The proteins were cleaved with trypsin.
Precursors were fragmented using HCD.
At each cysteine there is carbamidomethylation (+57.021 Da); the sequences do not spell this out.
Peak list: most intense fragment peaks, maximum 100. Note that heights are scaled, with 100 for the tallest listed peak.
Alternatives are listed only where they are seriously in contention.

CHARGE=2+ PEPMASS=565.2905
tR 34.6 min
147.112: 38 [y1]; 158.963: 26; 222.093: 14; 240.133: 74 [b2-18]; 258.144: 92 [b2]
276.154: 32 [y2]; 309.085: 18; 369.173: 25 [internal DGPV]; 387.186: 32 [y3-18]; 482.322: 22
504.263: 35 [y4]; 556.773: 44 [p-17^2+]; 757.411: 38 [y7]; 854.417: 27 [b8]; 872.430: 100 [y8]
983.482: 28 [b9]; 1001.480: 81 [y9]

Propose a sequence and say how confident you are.
KEDGPVVEEK, probability 99%

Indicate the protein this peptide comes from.
Lipoprotein (Bd1804, Q6MM41, Bdellovibrio bacteriovorus), residues 23 to 32.

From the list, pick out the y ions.
y1, y2, y4, y7, y8 and y9.